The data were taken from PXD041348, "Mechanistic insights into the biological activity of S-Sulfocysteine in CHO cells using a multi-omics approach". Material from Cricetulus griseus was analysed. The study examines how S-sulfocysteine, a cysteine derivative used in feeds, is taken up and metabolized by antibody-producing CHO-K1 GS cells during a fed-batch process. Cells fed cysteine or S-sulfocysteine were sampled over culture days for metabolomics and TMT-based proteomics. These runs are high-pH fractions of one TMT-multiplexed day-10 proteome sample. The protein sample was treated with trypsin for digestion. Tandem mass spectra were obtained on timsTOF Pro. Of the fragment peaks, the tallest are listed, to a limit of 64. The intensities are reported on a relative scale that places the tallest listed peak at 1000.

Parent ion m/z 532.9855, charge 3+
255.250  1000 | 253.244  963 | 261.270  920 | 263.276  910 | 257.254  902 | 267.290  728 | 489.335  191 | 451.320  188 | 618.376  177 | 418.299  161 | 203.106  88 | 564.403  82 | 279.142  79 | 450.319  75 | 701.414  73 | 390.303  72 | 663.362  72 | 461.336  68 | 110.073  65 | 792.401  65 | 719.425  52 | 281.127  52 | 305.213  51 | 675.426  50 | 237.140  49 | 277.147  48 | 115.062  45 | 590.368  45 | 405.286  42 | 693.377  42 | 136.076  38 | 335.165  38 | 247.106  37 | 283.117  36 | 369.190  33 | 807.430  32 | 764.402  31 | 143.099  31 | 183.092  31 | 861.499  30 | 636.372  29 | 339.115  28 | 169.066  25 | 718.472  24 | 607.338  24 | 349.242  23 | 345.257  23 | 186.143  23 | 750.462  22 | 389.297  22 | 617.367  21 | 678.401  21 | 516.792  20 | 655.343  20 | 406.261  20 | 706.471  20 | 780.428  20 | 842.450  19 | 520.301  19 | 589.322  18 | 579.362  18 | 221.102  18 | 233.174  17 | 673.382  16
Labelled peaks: whole tag = 305.213; a1 = 390.303; b1 = 418.299; y1 = 451.320; a2 = 461.336; b2 = 489.335; y2 = 564.403; b3 = 618.376; b4-H2O = 701.414; b4 = 719.425; y4 = 750.462; y5-NH3 = 861.499
Top candidate: [+304.2071]-LAETQGELK[+304.2071]
Match probability: 0.90
Next best: none close
Monoisotopic mass: 1595.9380 Da | Explained intensity: 14% | Order not shown by the fragments: G6-E7